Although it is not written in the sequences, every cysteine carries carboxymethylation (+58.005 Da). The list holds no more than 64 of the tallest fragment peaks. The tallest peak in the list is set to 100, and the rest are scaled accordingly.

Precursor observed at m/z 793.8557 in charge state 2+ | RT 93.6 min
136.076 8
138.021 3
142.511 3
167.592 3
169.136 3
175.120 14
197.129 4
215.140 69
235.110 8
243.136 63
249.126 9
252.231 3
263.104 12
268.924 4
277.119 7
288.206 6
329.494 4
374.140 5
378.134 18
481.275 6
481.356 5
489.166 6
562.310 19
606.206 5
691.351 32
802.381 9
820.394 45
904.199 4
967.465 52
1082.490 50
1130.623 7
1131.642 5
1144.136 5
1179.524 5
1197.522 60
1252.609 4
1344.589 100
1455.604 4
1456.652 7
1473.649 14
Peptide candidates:
* IEFDDFEECLLR - secure, 99%
Mass error: -0.1 ppm
Matched intensity: 83%
Bonds covered: 9 of 11
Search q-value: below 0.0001
Protein: NADH dehydrogenase [ubiquinone] iron-sulfur protein 5 (Ndufs5, Q99LY9)
Protein positions: 58-69
Taxon: Mus musculus
Neutral mass: 1585.697 Da
Order not fixed by the main ion series: I1-E2, C9-L10
Peak identities: 1344.589 = y10, 215.140 = a2, 243.136 = b2, 1197.522 = y9, 967.465 = y7, 1082.490 = y8, 820.394 = y6, 691.351 = y5, 562.310 = y4, 378.134 = int. FDD, 175.120 = y1, 263.104 = int. FD, 249.126 = int. EF-CO, 802.381 = y6-H2O, 235.110 = int. FD-CO, 277.119 = int. EF, 288.206 = y2

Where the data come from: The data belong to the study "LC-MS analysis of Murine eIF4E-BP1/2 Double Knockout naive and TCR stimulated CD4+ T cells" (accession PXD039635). Sample source (organism): Mus musculus. Proteomes of naive CD4+ T cells from eIF4E-BP1/2 double knockout and wild type mice are compared before and after 48 h TCR stimulation. The design tests the effect of loss of the eIF4E-binding proteins and of T cell stimulation. Experimental condition: material: CD4+ T cells. Enzyme: trypsin. Note that the instrument was Orbitrap Fusion.